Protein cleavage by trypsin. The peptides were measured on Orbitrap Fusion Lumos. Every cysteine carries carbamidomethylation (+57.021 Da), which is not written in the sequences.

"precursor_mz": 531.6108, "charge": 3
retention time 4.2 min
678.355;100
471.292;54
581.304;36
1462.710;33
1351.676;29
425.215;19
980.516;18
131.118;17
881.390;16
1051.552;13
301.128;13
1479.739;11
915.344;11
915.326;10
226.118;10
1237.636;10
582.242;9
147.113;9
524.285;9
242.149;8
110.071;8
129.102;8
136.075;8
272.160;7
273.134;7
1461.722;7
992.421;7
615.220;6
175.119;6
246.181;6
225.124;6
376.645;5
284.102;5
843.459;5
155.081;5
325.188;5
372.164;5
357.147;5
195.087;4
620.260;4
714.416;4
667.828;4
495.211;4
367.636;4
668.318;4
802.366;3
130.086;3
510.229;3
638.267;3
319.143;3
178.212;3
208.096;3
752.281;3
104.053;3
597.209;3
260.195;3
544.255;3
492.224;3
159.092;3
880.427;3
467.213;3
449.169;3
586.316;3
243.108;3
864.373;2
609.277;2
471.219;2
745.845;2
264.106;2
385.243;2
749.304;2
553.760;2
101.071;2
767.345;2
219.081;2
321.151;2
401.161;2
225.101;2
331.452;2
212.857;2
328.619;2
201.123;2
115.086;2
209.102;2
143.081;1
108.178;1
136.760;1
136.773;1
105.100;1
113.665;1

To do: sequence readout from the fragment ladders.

For the precursor at m/z 531.6108 in charge state 3+, the neutral mass is 1591.811 Da.

y series, C-terminal end first, starting from the mass of water plus a proton (19.018):
y1 147.113: +128.095 = K
y2 246.181: +99.068 = V
y4 471.292: +225.111 = maybe P + Q; order not shown
y5 586.316: +115.024 = D
y6 714.416: +128.100 = K
y7 843.459: +129.043 = E
y8 980.516: +137.057 = H
y9 1051.552: +71.036 = A
y10 1237.636: +186.084 = W
y11 1351.676: +114.040 = N
y12 1479.739: +128.063 = Q
Taking the last y ion from MH+ leaves 113.08 = L/I

These steps get as far as LQNWAHEKD<gap 225.111>VK, leaving the gaps open. Each L may be isoleucine.

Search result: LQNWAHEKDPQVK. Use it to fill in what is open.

Gap 225.111 -> PQ (225.111)
Total: 1591.811 Da calculated, 1591.811 Da from the precursor.

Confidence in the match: 99%
Fragment annotation: 471.292: y4, 1462.710: y12-NH3, 1351.676: y11, 980.516: y8, 1051.552: y9, 1479.739: y12, 1237.636: y10, 147.113: y1, 242.149: b2, 110.071: immonium H, 129.102: y1-H2O, 1461.722: y12-H2O, 246.181: y2, 225.124: b2-NH3, 843.459: y7, 325.188: int(PQV), 372.164: int(NWA), 714.416: y6, 667.828: y11-NH3++, 130.086: y1-NH3, 510.229: int(HEKD), 159.092: immonium W, 586.316: y5, 101.071: immonium Q